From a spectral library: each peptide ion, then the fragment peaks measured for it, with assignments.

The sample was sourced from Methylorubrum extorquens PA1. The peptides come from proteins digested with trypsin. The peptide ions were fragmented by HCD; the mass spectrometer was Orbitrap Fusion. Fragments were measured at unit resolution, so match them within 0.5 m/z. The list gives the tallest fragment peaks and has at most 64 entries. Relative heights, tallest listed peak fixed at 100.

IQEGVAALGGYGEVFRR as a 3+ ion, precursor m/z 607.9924
#1 129.22 : 2
#2 131.16 : 8
#3 136.10 : 2
#4 157.10 : 1
#5 175.15 : 4 [y1]
#6 208.07 : 2
#7 214.15 : 2
#8 225.12 : 7 [b2-NH3]
#9 242.12 : 15 [b2]
#10 258.03 : 3
#11 286.13 : 2
#12 369.31 : 2
#13 371.29 : 3 [b3]
#14 386.26 : 1
#15 397.16 : 1
#16 410.27 : 1
#17 411.20 : 1
#18 414.23 : 1
#19 428.38 : 1
#20 442.01 : 1
#21 468.38 : 3
#22 492.45 : 2
#23 520.97 : 8 [y9++]
#24 522.26 : 1
#25 545.36 : 1
#26 560.42 : 1
#27 564.53 : 22 [y16-H2O+++]
#28 577.55 : 10 [y10++ or y4]
#29 578.46 : 1
#30 596.57 : 1
#31 613.03 : 9 [y11++]
#32 648.47 : 29 [y12++]
#33 649.40 : 3
#34 683.56 : 2
#35 698.01 : 4 [y13++]
#36 717.77 : 1
#37 726.56 : 43 [y14++]
#38 727.55 : 4
#39 754.46 : 2
#40 770.53 : 1
#41 782.18 : 12 [y15-H2O++ or b8]
#42 783.06 : 1
#43 791.15 : 100 [y15++]
#44 792.26 : 2
#45 825.61 : 3
#46 826.55 : 1
#47 827.41 : 2
#48 846.60 : 20
#49 847.36 : 1
#50 848.37 : 1
#51 855.17 : 12 [y16++]
#52 856.08 : 2
#53 860.33 : 2
#54 884.55 : 5
#55 885.47 : 1
#56 1023.64 : 3 [y9-NH3]
#57 1040.61 : 2
#58 1136.53 : 1
#59 1295.70 : 1
Match confidence: 99%

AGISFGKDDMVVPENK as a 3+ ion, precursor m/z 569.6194
#1 129.21 : 26 [b2 or y1-H2O]
#2 130.24 : 6
#3 136.15 : 15
#4 175.12 : 13
#5 186.22 : 8
#6 201.13 : 10
#7 213.14 : 6
#8 234.08 : 8
#9 240.19 : 8
#10 242.11 : 8 [b3]
#11 244.04 : 18
#12 261.12 : 24 [y2]
#13 293.87 : 7 [y5++]
#14 359.21 : 8
#15 372.16 : 8
#16 409.16 : 6
#17 418.81 : 8
#18 429.49 : 6
#19 438.71 : 14
#20 442.26 : 6
#21 449.75 : 8
#22 469.24 : 8 [y4-H2O]
#23 470.38 : 9
#24 473.75 : 14
#25 487.22 : 100 [y4]
#26 488.24 : 19 [y4 isotope]
#27 529.42 : 13
#28 533.89 : 6
#29 537.46 : 6
#30 547.55 : 6
#31 550.90 : 24
#32 556.48 : 6
#33 571.87 : 21
#34 586.43 : 25 [y5]
#35 596.26 : 14
#36 603.37 : 7
#37 606.10 : 6
#38 620.73 : 9
#39 628.54 : 13
#40 633.56 : 9
#41 650.02 : 10
#42 652.44 : 6
#43 671.31 : 22
#44 672.11 : 7
#45 673.73 : 18
#46 674.33 : 6
#47 680.06 : 7
#48 681.21 : 8
#49 685.48 : 16 [y6]
#50 689.95 : 17 [y12++]
#51 699.43 : 6
#52 716.66 : 22
#53 717.50 : 6
#54 733.55 : 24 [y13++]
#55 734.15 : 8
#56 756.58 : 8
#57 783.92 : 7
#58 891.51 : 16 [b9]
#59 892.60 : 10 [b9 isotope]
#60 898.79 : 7
#61 951.31 : 6
#62 979.55 : 9
#63 1022.49 : 15 [b10]
#64 1023.47 : 6 [b10 isotope]
Match confidence: 99%